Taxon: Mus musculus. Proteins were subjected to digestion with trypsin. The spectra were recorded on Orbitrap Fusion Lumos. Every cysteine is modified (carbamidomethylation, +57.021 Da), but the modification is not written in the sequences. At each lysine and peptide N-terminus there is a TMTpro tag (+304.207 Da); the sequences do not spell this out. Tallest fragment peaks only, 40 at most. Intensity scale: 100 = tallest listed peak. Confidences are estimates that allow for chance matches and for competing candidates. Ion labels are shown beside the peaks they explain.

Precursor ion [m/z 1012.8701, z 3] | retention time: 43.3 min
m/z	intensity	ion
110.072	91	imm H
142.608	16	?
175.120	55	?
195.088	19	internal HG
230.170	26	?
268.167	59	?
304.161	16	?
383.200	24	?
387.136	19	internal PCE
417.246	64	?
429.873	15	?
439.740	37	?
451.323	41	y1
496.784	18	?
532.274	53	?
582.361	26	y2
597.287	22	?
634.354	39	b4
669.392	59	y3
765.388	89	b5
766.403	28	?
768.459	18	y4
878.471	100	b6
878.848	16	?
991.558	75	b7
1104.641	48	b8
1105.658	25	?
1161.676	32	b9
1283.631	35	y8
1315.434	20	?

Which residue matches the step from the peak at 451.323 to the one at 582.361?
The match is methionine (M): gap 131.038, residue mass 131.040.

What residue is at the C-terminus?
K (lysine).

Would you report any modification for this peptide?
No, none.

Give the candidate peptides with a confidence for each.
AGSNMLLIGVHGPTTPCEEVSMK [99%]

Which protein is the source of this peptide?
Filamin-B (Flnb, Q80X90), residues 2540 to 2562.

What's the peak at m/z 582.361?
The identity of the m/z 582.361 peak is y2: the last 2 residues (MK), charge 1+.

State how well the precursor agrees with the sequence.
Referenced to the computed m/z of 1012.8653, the error is +4.8 ppm.